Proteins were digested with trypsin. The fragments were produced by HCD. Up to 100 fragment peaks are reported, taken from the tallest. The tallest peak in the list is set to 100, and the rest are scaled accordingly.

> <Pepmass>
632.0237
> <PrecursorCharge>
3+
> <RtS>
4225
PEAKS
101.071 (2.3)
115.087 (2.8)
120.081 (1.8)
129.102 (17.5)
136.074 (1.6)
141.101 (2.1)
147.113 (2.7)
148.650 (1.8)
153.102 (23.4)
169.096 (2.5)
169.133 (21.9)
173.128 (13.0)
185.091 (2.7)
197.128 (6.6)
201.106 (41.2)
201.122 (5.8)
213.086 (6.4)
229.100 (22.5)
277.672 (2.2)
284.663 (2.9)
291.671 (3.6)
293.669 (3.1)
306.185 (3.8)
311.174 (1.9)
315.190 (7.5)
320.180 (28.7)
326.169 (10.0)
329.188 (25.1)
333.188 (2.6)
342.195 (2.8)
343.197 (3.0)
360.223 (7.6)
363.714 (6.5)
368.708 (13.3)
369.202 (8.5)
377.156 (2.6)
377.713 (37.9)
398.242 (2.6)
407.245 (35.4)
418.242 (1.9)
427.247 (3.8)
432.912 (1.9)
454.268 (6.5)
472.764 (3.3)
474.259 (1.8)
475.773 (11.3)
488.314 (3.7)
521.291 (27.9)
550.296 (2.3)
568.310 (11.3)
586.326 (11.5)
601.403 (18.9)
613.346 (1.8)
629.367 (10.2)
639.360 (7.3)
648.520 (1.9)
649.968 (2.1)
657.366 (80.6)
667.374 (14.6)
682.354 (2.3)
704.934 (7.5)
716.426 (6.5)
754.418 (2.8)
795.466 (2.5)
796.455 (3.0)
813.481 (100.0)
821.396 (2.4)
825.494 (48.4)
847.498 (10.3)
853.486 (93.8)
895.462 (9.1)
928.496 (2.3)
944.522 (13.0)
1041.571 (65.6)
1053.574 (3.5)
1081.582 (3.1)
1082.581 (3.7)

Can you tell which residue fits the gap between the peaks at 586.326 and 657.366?
The step is 71.040; alanine (A) has residue mass 71.037 and matches it.

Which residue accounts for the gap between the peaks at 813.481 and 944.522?
That is a gap of 131.041, so it matches methionine (M) (residue mass 131.040).

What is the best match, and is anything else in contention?
SRLQTAPVPMPDLKNVK (prob. 0.98)

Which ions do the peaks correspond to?
| m/z | ion |
|---|---|
| 101.071 | immonium Q |
| 129.102 | y1-H2O |
| 141.101 | internal AP-CO |
| 147.113 | y1 |
| 169.096 | internal AP |
| 169.133 | internal PV-CO |
| 185.091 | internal PD-CO |
| 197.128 | internal PV |
| 201.106 | internal PM-CO |
| 213.086 | internal PD |
| 229.100 | internal PM |
| 284.663 | b5-H2O^2 |
| 293.669 | b5^2 |
| 320.180 | b6-H2O^2 |
| 326.169 | internal PDL |
| 329.188 | b6^2 |
| 343.197 | y3-NH3 |
| 360.223 | y3 |
| 368.708 | b7-H2O^2 |
| 369.202 | b7-NH3^2 |
| 377.713 | b7^2 |
| 398.242 | y7-H2O^2 |
| 407.245 | y7^2 |
| 418.242 | b8-H2O^2 |
| 427.247 | b8^2 |
| 454.268 | internal PDLK |
| 472.764 | y8^2 |
| 475.773 | b9^2 |
| 488.314 | y4 |
| 521.291 | y9^2 |
| 568.310 | internal PDLKN |
| 586.326 | b5 |
| 601.403 | y5 |
| 629.367 | a6 |
| 639.360 | b6-H2O |
| 657.366 | b6 |
| 667.374 | internal PDLKNV |
| 682.354 | internal PMPDLK |
| 716.426 | y6 |
| 754.418 | b7 |
| 795.466 | y7-H2O |
| 796.455 | y7-NH3 |
| 813.481 | y7 |
| 825.494 | a8 |
| 853.486 | b8 |
| 944.522 | y8 |
| 1041.571 | y9 |
| 1081.582 | b10 |
| 1082.581 | b10 iso1 |

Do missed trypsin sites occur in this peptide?
Missed cleavage count: 2; located after R2 and K14.

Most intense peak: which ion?
m/z 813.481 is y7: the last 7 residues (PDLKNVK), charge 1+.

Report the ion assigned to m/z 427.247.
Peak at m/z 427.247, assigned b8^2: the first 8 residues (SRLQTAPV), charge 2+.